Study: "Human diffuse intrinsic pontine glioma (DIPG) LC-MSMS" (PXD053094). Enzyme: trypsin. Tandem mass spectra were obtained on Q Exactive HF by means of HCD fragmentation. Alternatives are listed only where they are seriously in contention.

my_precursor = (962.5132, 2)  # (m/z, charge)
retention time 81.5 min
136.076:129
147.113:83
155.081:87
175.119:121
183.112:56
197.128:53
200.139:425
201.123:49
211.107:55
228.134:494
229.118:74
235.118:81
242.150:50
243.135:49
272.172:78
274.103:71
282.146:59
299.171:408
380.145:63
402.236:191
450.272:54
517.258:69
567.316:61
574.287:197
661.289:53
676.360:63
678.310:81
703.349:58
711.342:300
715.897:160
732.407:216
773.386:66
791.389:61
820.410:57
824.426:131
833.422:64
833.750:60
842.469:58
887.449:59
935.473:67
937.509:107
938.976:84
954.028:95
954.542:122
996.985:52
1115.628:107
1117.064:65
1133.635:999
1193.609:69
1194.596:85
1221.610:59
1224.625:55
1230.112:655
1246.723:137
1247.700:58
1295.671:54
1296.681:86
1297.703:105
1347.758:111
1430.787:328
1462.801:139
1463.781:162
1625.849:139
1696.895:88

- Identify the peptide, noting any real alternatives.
  NLAYDTLPVLIHGN[Deamidated]GPTK
P(correct): 99%

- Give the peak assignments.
  147.113 [y1], 402.236 [y4], 517.258 [y5], 574.287 [y6], 711.342 [y7], 824.426 [y8], 937.509 [y9], 1133.635 [y11], 567.316 [y11++], 1246.723 [y12], 1347.758 [y13], 1462.801 [y14], 1625.849 [y15], 1696.895 [y16], 228.134 [b2], 299.171 [b3], 678.310 [b6], 791.389 [b7], 1115.628 [y11-H2O], 211.107 [b2-NH3], 282.146 [b3-NH3], 661.289 [b6-NH3], 773.386 [b7-H2O], 200.139 [a2], 155.081 [int GP], 197.128 [int PV], 380.145 [int YDT], 136.076 [immonium Y]

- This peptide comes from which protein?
  Procollagen-lysine,2-oxoglutarate 5-dioxygenase 1 (PLOD1, Q02809), residues 230 to 247.

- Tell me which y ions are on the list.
  y1, y4, y5, y6, y7, y8, y9, y11, y12, y13, y14, y15 and y16.